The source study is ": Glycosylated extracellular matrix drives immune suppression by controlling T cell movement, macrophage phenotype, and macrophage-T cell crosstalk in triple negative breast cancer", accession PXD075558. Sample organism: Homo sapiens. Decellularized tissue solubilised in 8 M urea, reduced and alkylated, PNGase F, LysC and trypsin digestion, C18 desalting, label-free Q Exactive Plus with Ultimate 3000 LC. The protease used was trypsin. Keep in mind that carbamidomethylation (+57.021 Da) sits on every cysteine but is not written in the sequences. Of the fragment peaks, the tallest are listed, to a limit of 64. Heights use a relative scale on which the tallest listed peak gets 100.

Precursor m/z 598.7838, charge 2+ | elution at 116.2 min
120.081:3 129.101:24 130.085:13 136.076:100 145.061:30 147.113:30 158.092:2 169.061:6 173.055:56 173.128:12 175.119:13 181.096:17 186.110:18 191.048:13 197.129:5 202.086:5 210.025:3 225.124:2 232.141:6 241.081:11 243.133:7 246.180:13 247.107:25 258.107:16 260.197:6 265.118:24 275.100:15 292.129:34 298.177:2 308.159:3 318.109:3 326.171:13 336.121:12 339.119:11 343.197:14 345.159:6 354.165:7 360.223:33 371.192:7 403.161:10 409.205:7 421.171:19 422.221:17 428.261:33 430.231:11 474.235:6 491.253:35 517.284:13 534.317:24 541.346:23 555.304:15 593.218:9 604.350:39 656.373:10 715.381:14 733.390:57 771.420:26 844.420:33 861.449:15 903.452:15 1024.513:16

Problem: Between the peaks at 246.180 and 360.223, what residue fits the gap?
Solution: The spacing comes out at 114.043. That corresponds to asparagine (N), residue mass 114.043.

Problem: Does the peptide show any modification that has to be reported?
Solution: Yes - carbamylation on the N-terminus.

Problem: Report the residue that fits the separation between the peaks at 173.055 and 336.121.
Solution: That is a gap of 163.066, so it matches tyrosine (Y) (residue mass 163.063).

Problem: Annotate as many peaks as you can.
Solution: 147.113 y1 +K; 246.180 y2 +V; 360.223 y3 +N; 604.350 y5 +LM; 733.390 y6 +E; 861.449 y7 +Q; 1024.513 y8 +Y; 173.055 b1 +[+43.0058]-E; 336.121 b2 +Y; 593.218 b4 +QE; 129.101 y1-H2O; 130.085 y1-NH3; 343.197 y3-NH3; 474.235 y4-NH3; 715.381 y6-H2O; 844.420 y7-NH3; 422.221 y7-H2O++; 318.109 b2-H2O; 145.061 a1; 225.124 internal-EL-H2O; 243.133 internal-EL; 258.107 internal-QE; 292.129 internal-YQ; 345.159 internal-MNV; 371.192 internal-QEL; 403.161 internal-YQE-H2O; 421.171 internal-YQE; 136.076 Y immonium

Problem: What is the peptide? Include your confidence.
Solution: [+43.0058]-EYQELMNVK [0.90]

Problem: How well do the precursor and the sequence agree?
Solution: m/z (calc) = 598.7844; error = -1.1 ppm.

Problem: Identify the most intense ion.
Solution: The peak at m/z 136.076 is Y immonium: the immonium ion of tyrosine.

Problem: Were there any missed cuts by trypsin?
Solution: Zero missed sites.

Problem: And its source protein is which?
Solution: Keratin, type II cytoskeletal 6A (KRT6A, P02538), residues 447 to 455; the same sequence is also encoded elsewhere (other genes: 3).